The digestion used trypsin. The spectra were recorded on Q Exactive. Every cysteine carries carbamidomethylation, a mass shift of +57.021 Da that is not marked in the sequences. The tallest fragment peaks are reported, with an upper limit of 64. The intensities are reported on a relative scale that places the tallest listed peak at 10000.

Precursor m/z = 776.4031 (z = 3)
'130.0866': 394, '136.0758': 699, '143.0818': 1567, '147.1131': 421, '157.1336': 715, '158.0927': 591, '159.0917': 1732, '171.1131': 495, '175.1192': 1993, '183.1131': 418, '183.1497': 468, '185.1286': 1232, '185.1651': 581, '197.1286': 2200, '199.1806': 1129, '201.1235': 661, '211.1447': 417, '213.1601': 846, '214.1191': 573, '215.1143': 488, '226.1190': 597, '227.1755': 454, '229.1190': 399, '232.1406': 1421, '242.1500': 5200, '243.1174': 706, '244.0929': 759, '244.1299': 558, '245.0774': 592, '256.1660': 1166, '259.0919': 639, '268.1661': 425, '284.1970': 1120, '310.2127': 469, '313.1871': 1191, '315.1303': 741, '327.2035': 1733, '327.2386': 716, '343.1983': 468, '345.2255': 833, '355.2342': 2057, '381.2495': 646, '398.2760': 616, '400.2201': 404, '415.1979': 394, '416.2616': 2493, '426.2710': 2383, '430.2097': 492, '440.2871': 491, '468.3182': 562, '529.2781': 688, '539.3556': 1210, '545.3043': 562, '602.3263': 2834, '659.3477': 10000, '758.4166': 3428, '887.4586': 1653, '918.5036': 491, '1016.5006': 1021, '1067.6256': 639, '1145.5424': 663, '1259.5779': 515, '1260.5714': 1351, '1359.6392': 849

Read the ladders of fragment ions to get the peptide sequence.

The 3+ precursor at m/z 776.4031 corresponds to a neutral mass of 2326.187 Da.

y ladder, starting at 19.018 for water plus a proton, read from the C-terminus:
y1 175.1192: +156.1014 = R
y2 232.1406: +57.0214 = G
y3 345.2255: +113.0849 = L/I
y4 416.2616: +71.0361 = A
y5 545.3043: +129.0427 = E
y6 602.3263: +57.0220 = G
y7 659.3477: +57.0214 = G
y8 758.4166: +99.0689 = V
y9 887.4586: +129.0420 = E
y10 1016.5006: +129.0420 = E
y11 1145.5424: +129.0418 = E
y12 1260.5714: +115.0290 = possibly D
y13 1359.6392: +99.0678 = V
How far from the last y ion to MH+? 967.56 = an unread stretch

b-ion series, N-terminus onward, starting at 1.007 (a proton):
b2 143.0818: +142.0745 = possibly A + A
b3 242.1500: +99.0682 = V
b4 355.2342: +113.0842 = L/I
b5 426.2710: +71.0368 = A
b6 539.3556: +113.0846 = L/I
b ion 1067.6256: +528.2700 = an unread stretch

b 539.3556 plus y 1359.6392 differs from the neutral mass plus two protons by 429.21 = an unread stretch

That gives [gap 142.0745]VLAL[gap 429.21]V[gap 115.0290]EEEVGGEALGR; these steps do not settle the rest. L stands for leucine or isoleucine, which have the same mass.

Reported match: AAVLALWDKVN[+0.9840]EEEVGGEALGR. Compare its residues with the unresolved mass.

- AA: calculated 142.074, observed 142.0745
- WDK: calculated 429.201, observed 429.21
- N[+0.9840]: calculated 115.027, observed 115.0290
Total: 2326.180 Da calculated, 2326.187 Da from the precursor.

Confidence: 0.98
Marked peaks:
- 659.35: y7
- 242.15: b3
- 758.42: y8
- 602.33: y6
- 416.26: y4
- 426.27: b5
- 355.23: b4
- 175.12: y1
- 159.09: immonium W
- 887.46: y9
- 143.08: b2
- 232.14: y2
- 1260.57: y12
- 185.13: internal-LA
- 539.36: b6
- 284.20: internal-AVL
- 1016.50: y10
- 1359.64: y13
- 213.16: internal-VL
- 345.23: y3
- 244.09: internal-GGE
- 315.13: internal-GGEA
- 327.24: a4
- 157.13: internal-LA-28
- 529.28: internal-WDKV
- 1145.54: y11
- 201.12: internal-EV-28
- 259.09: internal-EE
- 1067.63: b10
- 398.28: a5
- 245.08: internal-N[+0.9840]E
- 158.09: y1-17
- 185.17: internal-VL-28
- 214.12: internal-VGG
- 545.30: y5
- 244.13: internal-DK
- 171.11: internal-AV
- 430.21: internal-WDK
- 215.11: y2-17
- 343.20: internal-DKV
- 229.12: internal-EV
- 415.20: internal-LWD